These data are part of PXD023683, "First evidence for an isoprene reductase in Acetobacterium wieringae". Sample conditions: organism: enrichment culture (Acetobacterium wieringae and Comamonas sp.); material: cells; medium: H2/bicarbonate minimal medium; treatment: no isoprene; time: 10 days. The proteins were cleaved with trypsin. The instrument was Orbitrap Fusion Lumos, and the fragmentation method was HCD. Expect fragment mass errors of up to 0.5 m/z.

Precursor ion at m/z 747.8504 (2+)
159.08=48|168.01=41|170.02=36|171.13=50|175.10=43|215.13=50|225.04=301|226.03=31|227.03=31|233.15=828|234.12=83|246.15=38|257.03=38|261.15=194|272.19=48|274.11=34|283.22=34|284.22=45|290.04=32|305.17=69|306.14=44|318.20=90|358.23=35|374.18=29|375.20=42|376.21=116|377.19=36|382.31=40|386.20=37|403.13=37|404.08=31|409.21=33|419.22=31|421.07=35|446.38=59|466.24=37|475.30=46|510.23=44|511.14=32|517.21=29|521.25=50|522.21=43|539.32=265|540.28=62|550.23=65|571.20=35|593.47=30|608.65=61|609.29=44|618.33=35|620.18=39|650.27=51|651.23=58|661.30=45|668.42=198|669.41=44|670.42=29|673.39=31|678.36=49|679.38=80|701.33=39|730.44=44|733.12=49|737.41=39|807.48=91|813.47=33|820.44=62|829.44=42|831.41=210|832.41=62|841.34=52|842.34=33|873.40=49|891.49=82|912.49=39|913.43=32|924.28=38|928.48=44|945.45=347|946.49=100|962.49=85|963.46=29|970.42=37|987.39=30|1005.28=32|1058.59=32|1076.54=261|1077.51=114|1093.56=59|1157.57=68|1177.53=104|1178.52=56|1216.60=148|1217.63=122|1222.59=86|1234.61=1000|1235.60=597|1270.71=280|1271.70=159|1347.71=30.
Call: FIGTMNYEYAGTK
Posterior probability: 99%
Monoisotopic mass: 1493.6861 Da; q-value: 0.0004
Assigned peaks: 1234.61 (y(11)); 233.15 (a(2)); 1235.60 (y(11) iso1); 945.45 (y(8)); 539.32 (y(5)); 1076.54 (y(9)); 831.41 (y(7)); 668.42 (y(6)); 261.15 (b(2)); 1216.60 (y(11)-H2O); 1217.63 (y(11)-H2O iso1); 376.21 (y(4)); 1077.51 (y(9) iso1); 1177.53 (y(10)); 946.49 (y(8) iso1); 318.20 (b(3)); 305.17 (y(3)); 550.23 (b(5)); 832.41 (y(7) iso1); 540.28 (y(5) iso1); 1178.52 (y(10) iso1); 650.27 (y(6)-H2O); 521.25 (y(5)-H2O); 669.41 (y(6) iso1); 377.19 (y(4) iso1); 358.23 (y(4)-H2O); 813.47 (y(7)-H2O); 419.22 (b(4)); 1347.71 (y(12))